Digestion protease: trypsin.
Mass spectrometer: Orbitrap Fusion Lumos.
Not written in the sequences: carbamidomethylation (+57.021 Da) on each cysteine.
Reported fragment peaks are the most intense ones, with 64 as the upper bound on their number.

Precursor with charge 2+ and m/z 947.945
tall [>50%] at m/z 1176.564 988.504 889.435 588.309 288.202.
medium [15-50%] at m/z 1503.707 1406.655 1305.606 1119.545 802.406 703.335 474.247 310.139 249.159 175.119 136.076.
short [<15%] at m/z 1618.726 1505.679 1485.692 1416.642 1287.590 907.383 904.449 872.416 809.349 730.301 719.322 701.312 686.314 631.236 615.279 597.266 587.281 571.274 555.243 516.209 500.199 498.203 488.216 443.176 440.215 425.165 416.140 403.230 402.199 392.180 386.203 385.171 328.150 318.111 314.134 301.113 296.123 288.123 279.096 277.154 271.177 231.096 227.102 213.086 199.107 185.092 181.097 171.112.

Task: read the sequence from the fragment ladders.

Precursor m/z = 947.945, charge = 2+, neutral mass = 1893.875 Da.

y series read C-terminus first; origin at water plus a proton (19.018):
y1 175.119: +156.101 = R
y2 288.202: +113.083 = L/I
y3 403.230: +115.028 = D
y5 588.309: +185.079 = maybe A + N, or G + Q; order not shown
y6 703.335: +115.026 = D
y7 802.406: +99.071 = V
y8 889.435: +87.029 = S
y9 988.504: +99.069 = V
y10 1119.545: +131.041 = M
y11 1176.564: +57.019 = G
y12 1305.606: +129.042 = E
y13 1406.655: +101.049 = T
y14 1503.707: +97.052 = P
y15 1618.726: +115.019 = D
Going from the last y ion to the whole peptide (MH+): 276.16 = maybe L/I + Y; order not shown

b ladder, starting at 1.007 for a proton, read from the N-terminus:
b2 277.154: +276.147 = maybe L/I + Y; order not shown
b3 392.180: +115.026 = D
b 719.322: +327.142 = an open gap
b 907.383: +188.061 = maybe G + M, or S + T; order not shown

Combined: [276.147 Da]DPTEGMVSVD[185.079 Da]DLR. These steps give only the mass of each gap. Read L as L or I.

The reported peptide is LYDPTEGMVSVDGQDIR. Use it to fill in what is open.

276.147 = LY (calculated 276.147)
185.079 = GQ (calculated 185.080)
Calculated mass 1893.878 Da; observed 1893.875 Da.

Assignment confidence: 0.99
Fragment ions: imm(Y) (136.076) | internal-PT-28 (171.112) | y1 (175.119) | internal-PT-18 (181.097) | internal-DP-28 (185.092) | internal-PT (199.107) | internal-DP (213.086) | internal-TE (231.096) | a2 (249.159) | y2-17 (271.177) | b2 (277.154) | internal-YD (279.096) | y2 (288.202) | internal-DPT-18 (296.123) | internal-DGQ (301.113) | internal-PTE-18 (310.139) | internal-DPT (314.134) | internal-EGM (318.111) | internal-PTE (328.150) | internal-PTEG (385.171) | y3-17 (386.203) | b3 (392.180) | y3 (403.230) | internal-DGQD (416.140) | internal-DPTE (443.176) | internal-PTEGM (516.209) | y5 (588.309) | internal-PTEGMV (615.279) | y6-17 (686.314) | b6-18 (701.312) | y6 (703.335) | b6 (719.322) | y7 (802.406) | y8-17 (872.416) | y8 (889.435) | b8 (907.383) | y9 (988.504) | y10 (1119.545) | y11 (1176.564) | y12-18 (1287.590) | y12 (1305.606) | y13 (1406.655) | y14-18 (1485.692) | y14 (1503.707) | y15 (1618.726)